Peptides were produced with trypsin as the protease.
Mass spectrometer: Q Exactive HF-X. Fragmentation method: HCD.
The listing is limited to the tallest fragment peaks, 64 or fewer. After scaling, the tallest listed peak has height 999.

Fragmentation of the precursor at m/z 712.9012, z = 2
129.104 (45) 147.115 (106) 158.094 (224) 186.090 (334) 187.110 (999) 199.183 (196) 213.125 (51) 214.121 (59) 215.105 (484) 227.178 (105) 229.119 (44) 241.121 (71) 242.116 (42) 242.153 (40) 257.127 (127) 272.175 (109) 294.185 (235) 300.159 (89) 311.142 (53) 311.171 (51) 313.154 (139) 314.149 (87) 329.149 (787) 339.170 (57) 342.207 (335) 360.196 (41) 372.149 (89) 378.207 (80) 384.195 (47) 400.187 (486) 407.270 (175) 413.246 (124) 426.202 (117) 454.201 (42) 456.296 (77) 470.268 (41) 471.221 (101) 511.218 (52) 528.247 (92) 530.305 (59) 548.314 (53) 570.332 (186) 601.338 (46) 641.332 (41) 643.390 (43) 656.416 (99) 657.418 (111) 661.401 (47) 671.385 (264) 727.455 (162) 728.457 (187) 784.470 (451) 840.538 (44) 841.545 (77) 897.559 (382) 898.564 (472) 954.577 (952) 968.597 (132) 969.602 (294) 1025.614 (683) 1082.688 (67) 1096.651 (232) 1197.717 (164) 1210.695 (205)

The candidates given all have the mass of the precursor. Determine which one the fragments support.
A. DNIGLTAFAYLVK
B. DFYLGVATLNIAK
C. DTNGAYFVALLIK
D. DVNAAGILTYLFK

Final answer: D, DVNAAGILTYLFK.

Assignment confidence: confident
Peak identities: 129.104 = y(1)-H2O; 147.115 = y(1); 158.094 = NA-CO internal; 186.090 = NA internal; 187.110 = a(2); 214.121 = VN internal; 215.105 = b(2); 242.153 = AGI internal; 257.127 = NAA internal; 294.185 = y(2); 311.142 = b(3)-H2O; 314.149 = NAAG internal; 329.149 = b(3); 360.196 = LTY-H2O internal; 378.207 = LTY internal; 400.187 = b(4); 407.270 = y(3); 454.201 = b(5)-NH3; 471.221 = b(5); 511.218 = b(6)-NH3; 528.247 = b(6); 570.332 = y(4); 641.332 = b(7); 671.385 = y(5); 784.470 = y(6); 897.559 = y(7); 954.577 = y(8); 1025.614 = y(9); 1096.651 = y(10); 1210.695 = y(11)
Apparently also in the isolation window: LLDLAGLASILAPR/2 at m/z 711.95, with 227.178 = b(2); 272.175 = y(2); 342.207 = b(3); 456.296 = y(4); 656.416 = y(6); 727.455 = y(7); 840.538 = y(8); 968.597 = y(10)